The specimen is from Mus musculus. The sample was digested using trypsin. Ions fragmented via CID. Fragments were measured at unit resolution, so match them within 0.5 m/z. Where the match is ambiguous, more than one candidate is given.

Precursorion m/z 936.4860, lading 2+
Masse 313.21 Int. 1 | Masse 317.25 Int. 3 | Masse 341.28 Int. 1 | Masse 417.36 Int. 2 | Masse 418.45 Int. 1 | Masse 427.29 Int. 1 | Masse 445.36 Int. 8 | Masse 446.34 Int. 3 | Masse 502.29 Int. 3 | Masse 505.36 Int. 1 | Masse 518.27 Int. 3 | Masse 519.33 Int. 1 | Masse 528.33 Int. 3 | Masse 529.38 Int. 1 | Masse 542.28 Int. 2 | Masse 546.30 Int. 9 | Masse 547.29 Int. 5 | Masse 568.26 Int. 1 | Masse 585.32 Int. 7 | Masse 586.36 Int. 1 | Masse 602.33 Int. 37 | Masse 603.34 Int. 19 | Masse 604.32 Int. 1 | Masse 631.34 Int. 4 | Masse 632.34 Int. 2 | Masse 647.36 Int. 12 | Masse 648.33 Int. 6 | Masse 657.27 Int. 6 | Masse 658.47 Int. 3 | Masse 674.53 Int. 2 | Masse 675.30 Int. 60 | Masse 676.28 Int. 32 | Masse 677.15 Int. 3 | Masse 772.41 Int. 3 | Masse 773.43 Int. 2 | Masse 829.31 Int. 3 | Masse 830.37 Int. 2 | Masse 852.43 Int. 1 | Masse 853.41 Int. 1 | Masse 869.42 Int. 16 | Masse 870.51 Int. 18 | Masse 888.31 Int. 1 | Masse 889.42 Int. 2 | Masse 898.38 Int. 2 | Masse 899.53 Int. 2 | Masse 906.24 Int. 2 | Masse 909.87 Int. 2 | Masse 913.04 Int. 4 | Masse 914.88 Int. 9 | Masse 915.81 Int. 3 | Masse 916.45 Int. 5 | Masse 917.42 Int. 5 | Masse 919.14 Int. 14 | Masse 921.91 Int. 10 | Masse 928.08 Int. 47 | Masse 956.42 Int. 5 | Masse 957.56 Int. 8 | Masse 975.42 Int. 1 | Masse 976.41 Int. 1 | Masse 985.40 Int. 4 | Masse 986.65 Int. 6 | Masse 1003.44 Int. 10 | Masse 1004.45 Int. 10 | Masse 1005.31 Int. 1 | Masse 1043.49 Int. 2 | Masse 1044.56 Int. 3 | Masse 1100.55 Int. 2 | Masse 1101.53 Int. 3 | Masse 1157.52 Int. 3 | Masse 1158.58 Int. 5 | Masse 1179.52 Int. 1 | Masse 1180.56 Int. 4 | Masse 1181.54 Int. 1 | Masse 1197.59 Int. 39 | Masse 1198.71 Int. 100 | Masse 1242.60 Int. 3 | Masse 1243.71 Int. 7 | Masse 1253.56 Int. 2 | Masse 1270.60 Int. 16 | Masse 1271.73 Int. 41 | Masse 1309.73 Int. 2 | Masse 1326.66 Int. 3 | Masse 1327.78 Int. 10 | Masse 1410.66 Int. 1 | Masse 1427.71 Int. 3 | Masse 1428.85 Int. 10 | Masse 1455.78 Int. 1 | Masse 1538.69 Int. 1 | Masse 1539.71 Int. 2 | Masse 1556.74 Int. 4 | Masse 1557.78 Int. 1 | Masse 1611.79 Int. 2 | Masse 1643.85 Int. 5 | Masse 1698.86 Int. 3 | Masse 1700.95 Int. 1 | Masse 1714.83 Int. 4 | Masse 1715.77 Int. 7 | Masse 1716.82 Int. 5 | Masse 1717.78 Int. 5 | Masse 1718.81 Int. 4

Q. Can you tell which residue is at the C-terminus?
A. Residue: arginine (R).

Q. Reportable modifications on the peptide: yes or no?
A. Yes, the peptide has a TMT 6/10/11-plex tag on the N-terminus.

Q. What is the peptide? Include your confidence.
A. [TMT6plex]-SQTEPGSSPGIPSGVSR (99%)

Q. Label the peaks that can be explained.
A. 602.33 is y6 | 869.42 is y9 | 956.42 is y10 | 1043.49 is y11 | 1197.59 is y13 | 1326.66 is y14 | 1427.71 is y15 | 317.25 is b1 | 445.36 is b2 | 546.30 is b3 | 675.30 is b4 | 829.31 is b6 | 916.45 is b7 | 1003.44 is b8 | 1157.52 is b10 | 1270.60 is b11 | 585.32 is y6-17 | 1180.56 is y13-17 | 528.33 is b3-18 | 657.27 is b4-18 | 898.38 is b7-18 | 985.40 is b8-18 | 1253.56 is b11-17 | 518.27 is a3 | 647.36 is a4 | 1242.60 is a11 | 446.34 is b2 M+1 | 586.36 is y6-17 M+1 | 603.34 is y6 M+1 | 658.47 is b4-18 M+1 | 676.28 is b4 M+1 | 1181.54 is y13-17 M+1

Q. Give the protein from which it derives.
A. 3-phosphoinositide-dependent protein kinase 1 (Pdpk1, Q9Z2A0), residues 31 to 47; it is shared, with other genes numbering 1.